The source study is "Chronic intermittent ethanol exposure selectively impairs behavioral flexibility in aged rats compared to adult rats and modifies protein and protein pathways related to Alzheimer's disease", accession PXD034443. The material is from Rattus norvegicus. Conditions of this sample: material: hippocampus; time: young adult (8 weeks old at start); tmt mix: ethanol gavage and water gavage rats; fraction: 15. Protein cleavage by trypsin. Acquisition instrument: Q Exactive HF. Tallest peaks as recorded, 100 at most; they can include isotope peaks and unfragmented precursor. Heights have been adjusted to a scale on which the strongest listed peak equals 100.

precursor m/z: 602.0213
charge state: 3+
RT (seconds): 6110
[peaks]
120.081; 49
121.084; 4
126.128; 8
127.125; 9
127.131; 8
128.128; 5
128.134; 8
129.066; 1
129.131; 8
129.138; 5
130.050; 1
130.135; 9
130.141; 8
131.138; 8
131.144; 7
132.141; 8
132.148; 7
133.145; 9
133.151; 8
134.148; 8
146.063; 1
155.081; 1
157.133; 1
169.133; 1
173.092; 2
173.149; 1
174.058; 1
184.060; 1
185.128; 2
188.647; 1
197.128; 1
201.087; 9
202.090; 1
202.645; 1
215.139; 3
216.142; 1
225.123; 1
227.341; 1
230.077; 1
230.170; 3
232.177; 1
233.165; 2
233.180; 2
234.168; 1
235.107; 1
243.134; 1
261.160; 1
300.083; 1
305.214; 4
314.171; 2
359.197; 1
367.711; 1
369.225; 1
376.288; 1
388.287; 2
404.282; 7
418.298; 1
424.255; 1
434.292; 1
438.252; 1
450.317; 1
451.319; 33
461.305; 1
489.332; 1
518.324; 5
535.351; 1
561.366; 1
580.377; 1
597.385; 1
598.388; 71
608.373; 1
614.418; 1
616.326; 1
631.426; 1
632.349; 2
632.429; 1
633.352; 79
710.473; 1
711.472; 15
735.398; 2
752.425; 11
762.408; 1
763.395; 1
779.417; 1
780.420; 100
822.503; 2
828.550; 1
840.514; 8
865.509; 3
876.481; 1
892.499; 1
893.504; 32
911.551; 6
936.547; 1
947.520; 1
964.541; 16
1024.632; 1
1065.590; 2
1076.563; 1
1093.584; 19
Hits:
  [TMTpro]-VNDFLAEIFK[TMTpro] [secure, 99%]
Elemental formula: C73[13C]14H136N14[15N]4O22
Theoretical neutral mass: 1803.0428 Da
Intensity explained: 95%
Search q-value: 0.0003
Observed mass: 1803.042 Da
Order not fixed by the main ion series: none
Peak assignments: 120.081 imm(F) | 121.084 imm(F) isotope | 126.128 reporter | 127.125 reporter | 127.131 reporter | 128.128 reporter | 128.134 reporter | 129.131 reporter | 129.138 reporter | 130.135 reporter | 130.141 reporter | 131.138 reporter | 131.144 reporter | 132.141 reporter | 132.148 reporter | 133.145 reporter | 133.151 reporter | 134.148 reporter | 157.133 int LA-CO | 173.092 int AE-CO | 185.128 int LA | 201.087 int AE | 202.090 int AE isotope | 215.139 int EI-CO | 216.142 int EI-CO isotope | 225.123 int EI-H2O | 230.077 int ND | 233.165 int FL-CO | 234.168 int FL-CO isotope | 243.134 int EI | 261.160 int FL | 305.214 cleaved tag | 314.171 int LAE | 376.288 a1 | 404.282 b1 | 434.292 y1-NH3 | 451.319 y1 | 518.324 b2 | 580.377 y2-H2O | 598.388 y2 | 616.326 b3-NH3 | 633.352 b3 | 711.472 y3 | 752.425 a4 | 762.408 b4-H2O | 763.395 b4-NH3 | 780.420 b4 | 822.503 y4-H2O | 840.514 y4 | 865.509 a5 | 876.481 b5-NH3 | 893.504 b5 | 911.551 y5 | 936.547 a6 | 947.520 b6-NH3 | 964.541 b6 | 1024.632 y6 | 1065.590 a7 | 1076.563 b7-NH3 | 1093.584 b7